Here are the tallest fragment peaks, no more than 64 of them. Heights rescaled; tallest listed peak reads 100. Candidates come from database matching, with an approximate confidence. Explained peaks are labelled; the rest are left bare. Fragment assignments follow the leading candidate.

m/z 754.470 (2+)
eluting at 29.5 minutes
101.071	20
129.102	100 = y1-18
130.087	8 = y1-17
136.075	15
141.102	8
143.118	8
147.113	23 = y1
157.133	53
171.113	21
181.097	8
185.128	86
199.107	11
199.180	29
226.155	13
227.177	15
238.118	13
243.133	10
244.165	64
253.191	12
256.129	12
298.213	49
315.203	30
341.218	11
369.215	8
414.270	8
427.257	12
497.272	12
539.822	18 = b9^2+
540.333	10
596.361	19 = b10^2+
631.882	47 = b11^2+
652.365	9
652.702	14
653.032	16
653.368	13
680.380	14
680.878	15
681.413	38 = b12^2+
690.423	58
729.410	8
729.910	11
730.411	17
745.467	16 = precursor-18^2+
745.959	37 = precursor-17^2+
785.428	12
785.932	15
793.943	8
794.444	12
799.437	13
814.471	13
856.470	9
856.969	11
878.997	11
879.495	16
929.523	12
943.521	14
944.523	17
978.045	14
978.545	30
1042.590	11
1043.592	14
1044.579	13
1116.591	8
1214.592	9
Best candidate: ARRPELLLELAVK
Probability: 90%
Next best: nothing close
Chemical formula: C68H122N20O18 | From protein: Large ribosomal subunit protein uL13 (rplM, B2URH4) | Organism: Akkermansia muciniphila | Precursor neutral mass: 1506.925 Da

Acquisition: Sample source (organism): Akkermansia muciniphila ATCC BAA-835. The sample: strain: MucT (ATCC BAA-835); material: cells; medium: basal medium; treatment: vehicle control; time: 21 h. Digestion: trypsin. Spectra from Orbitrap Exploris 480, fragmentation method HCD.